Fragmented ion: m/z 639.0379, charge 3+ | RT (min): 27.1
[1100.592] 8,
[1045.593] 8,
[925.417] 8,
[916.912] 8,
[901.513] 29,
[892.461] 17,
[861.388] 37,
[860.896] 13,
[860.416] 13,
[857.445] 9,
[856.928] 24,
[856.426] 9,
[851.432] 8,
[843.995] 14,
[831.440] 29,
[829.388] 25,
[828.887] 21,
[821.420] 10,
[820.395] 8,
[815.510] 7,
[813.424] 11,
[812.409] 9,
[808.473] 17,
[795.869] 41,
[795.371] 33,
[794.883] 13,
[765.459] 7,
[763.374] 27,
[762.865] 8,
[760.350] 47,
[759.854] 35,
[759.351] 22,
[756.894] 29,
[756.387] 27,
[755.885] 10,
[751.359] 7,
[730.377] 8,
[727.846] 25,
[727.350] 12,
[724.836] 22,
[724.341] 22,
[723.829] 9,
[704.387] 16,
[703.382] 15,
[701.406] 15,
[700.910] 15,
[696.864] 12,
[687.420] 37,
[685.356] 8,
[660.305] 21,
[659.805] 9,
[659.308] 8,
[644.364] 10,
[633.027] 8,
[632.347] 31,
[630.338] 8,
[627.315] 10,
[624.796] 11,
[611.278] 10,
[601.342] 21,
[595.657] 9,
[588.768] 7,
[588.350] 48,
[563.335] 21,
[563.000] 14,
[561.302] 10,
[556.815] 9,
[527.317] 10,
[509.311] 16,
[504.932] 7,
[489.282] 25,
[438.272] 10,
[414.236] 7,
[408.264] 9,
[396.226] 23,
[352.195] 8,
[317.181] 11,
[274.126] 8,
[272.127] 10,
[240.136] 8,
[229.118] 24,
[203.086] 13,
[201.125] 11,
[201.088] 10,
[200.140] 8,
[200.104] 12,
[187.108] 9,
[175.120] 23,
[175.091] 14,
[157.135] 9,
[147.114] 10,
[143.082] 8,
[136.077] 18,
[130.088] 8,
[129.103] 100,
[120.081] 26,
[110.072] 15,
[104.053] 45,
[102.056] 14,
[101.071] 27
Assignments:
mz,ion
175.12,y1
489.28,y4
588.35,y5
687.42,y6
815.51,y7
408.26,y7(2+)
1045.59,y9
644.36,y11(2+)
700.91,y12(2+)
808.47,y14(2+)
844.00,y15(2+)
563.00,y15(3+)
901.51,y16(2+)
601.34,y16(3+)
229.12,b2
1100.59,b10
201.13,a2
633.03,p-H2O(3+)
102.06,E immonium
563.34,y15(3+) isotope
701.41,y12(2+) isotope
Possible sequences:
* IDASKLELTEKVVSINR (prob. 99%)
Modified residues: none
Elemental formula: C83H147N23O28
Calculated mass: 1914.0786 Da
Error: +6.9 ppm
Bond coverage: 11 of 16
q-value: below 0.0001
From protein: Small ribosomal subunit protein uS5 (rpsE, A0A1M6G9G6)
Position in protein: 4-20
Neutral mass: 1914.092 Da
Stretches of unproven order: S4-K5, E7-L8, T9-E10, S14-N16

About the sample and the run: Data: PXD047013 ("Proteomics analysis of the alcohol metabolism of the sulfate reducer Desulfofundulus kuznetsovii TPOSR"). Taxonomy: Desulfofundulus sp. TPOSR. Experimental condition: strain: TPOSR (DSM 110707); genome: GCF_011393055.1; material: cells; treatment: lactate (20 mM) as electron donor; time: mid-exponential phase. For digestion, trypsin was used. Mass spectrometer Orbitrap Exploris 480, fragmentation HCD.